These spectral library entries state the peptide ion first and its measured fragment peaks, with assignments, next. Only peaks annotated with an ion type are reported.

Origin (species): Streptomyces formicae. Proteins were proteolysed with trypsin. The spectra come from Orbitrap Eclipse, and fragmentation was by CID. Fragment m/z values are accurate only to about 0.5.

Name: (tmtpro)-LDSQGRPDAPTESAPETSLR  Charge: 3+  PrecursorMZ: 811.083
418.36 : 6 <b1>
476.27 : 20 <y4>
533.36 : 55 <b2>
534.40 : 17 <b2 M+1>
587.33 : 99 <b8++>
594.34 : 5 <y11++>
623.25 : 18 <b9++>
702.27 : 5 <y6>
748.45 : 10 <b4>
786.85 : 18 <b12++>
787.45 : 12 <b5-H2O>
860.47 : 16 <y8>
865.40 : 7 <b14++>
950.44 : 100 <y18++>
978.96 : 21 <b16++>
1129.53 : 28 <b19++>
1187.60 : 18 <y11>
1258.65 : 69 <y12>
1470.76 : 6 <y14>
Probability: 95%

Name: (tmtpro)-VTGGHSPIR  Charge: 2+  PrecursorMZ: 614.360
305.15 : 10 <y5++>
368.22 : 11 <y3-NH3>
376.26 : 18 <a1>
385.31 : 12 <y3>
404.27 : 59 <b1>
455.28 : 4 <y4-NH3>
472.24 : 6 <y4>
505.33 : 13 <b2>
562.34 : 14 <b3>
592.40 : 30 <y5-NH3>
605.32 : 100 <parent-H2O++>
666.37 : 4 <y6>
723.33 : 15 <y7>
728.38 : 4 <a5>
756.41 : 15 <b5>
824.44 : 84 <y8>
843.45 : 35 <b6>
1053.59 : 30 <b8>
1054.48 : 14 <b8 M+1>
Probability: 99%